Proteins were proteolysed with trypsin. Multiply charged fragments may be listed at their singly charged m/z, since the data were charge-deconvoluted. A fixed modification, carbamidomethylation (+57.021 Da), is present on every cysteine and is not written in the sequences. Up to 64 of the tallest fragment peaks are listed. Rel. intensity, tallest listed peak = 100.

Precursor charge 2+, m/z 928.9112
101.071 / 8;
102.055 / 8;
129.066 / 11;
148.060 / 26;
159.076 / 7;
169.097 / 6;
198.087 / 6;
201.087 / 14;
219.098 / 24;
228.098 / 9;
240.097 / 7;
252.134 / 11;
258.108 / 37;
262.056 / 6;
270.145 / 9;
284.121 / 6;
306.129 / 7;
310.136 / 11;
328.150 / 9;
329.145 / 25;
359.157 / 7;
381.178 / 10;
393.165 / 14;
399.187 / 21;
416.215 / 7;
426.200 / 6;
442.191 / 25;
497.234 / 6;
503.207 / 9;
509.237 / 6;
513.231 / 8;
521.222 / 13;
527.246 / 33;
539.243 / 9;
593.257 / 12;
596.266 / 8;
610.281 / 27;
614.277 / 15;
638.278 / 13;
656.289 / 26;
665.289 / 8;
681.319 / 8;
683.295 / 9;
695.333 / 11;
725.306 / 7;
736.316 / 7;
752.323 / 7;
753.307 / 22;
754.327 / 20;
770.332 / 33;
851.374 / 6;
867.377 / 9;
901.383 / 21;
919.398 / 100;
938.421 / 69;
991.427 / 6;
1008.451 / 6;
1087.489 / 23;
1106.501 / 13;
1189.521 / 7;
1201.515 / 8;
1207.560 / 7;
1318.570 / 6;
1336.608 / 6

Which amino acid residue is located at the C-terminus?
E (glutamate).

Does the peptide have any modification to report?
Negative.

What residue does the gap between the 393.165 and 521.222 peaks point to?
Subtraction gives 128.057, which matches the residue mass of glutamine (Q) (128.059).

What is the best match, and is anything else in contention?
#1 AGEAPTENPAPATEQSSAE (confidence 99%)

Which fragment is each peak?
* 101.071 = a2
* 102.055 = E immonium
* 129.066 = b2
* 148.060 = y1
* 159.076 = internal SA
* 169.097 = internal AP
* 201.087 = y2-H2O
* 219.098 = y2
* 240.097 = b3-H2O
* 252.134 = internal APT-H2O
* 258.108 = b3
* 270.145 = internal APT
* 306.129 = y3
* 328.150 = internal PTE
* 329.145 = b4
* 359.157 = internal TEQ
* 393.165 = y4
* 399.187 = internal EAPT
* 426.200 = b5
* 442.191 = internal PTEN
* 503.207 = y5-H2O
* 509.237 = b6-H2O
* 521.222 = y5
* 527.246 = b6
* 539.243 = internal PTENP
* 610.281 = internal PTENPA
* 614.277 = internal PATEQS
* 638.278 = b7-H2O
* 656.289 = b7
* 752.323 = b8-H2O
* 753.307 = b8-NH3
* 770.332 = b8
* 867.377 = b9
* 901.383 = y9-H2O
* 919.398 = y9
* 938.421 = b10
* 1087.489 = y11
* 1106.501 = b12
* 1207.560 = b13
* 1336.608 = b14

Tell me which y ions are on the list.
y1, y2, y3, y4, y5, y9 and y11.

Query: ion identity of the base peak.
Ion y9 is the peak at m/z 919.398: the last 9 residues (PATEQSSAE), charge 1+.